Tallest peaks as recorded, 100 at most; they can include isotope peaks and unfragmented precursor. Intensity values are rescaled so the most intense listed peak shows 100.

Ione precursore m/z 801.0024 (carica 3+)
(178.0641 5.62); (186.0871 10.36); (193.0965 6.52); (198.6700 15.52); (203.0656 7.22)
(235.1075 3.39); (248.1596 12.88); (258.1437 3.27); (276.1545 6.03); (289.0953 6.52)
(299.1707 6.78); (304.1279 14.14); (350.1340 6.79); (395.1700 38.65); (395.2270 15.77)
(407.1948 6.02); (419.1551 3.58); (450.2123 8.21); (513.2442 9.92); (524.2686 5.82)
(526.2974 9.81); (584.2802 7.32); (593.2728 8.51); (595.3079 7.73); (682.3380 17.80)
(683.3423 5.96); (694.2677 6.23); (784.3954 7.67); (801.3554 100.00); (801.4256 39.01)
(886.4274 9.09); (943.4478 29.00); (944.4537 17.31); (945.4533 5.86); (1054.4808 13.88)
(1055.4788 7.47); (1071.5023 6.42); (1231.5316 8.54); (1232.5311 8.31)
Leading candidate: SDFSQEAGQGYC(cam)QGGFSAEFTK (confident)
Mods: carbamidomethylation on C12; Precursor mass error: -4.6 ppm; Intensity explained: 42%; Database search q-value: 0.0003; Protein: Integrin alpha-5 (ITGA5, Q27977); Protein's organism: Bos taurus; Observed mass: 2399.985 Da
Ion assignments: 186.0871 is GQ internal, 203.0656 is b2, 235.1075 is FS internal, 248.1596 is y2, 289.0953 is C(cam)Q internal, 350.1340 is b3, 395.2270 is y3, 419.1551 is b4-H2O, 524.2686 is y4, 595.3079 is y5, 682.3380 is y6, 683.3423 is y6 13C, 694.2677 is b6, 886.4274 is y8, 943.4478 is y9, 944.4537 is y9 13C, 945.4533 is y9 13C2, 1054.4808 is y10-NH3, 1055.4788 is y10-NH3 13C, 1071.5023 is y10, 1231.5316 is y11, 1232.5311 is y11 13C

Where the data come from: The sample was prepared from Bos taurus. The sample: strain: TBL20 (BL20 infected with Theileria annulata Hissar); material: extracellular vesicles from culture supernatant; treatment: Theileria annulata infection; time: 12 hours conditioning; medium: RPMI with 20% EV-depleted fetal calf serum; extract: ultracentrifugation EV pellet, tryptic digest. The proteins had been digested by trypsin. The experiment used Q Exactive as its mass spectrometer.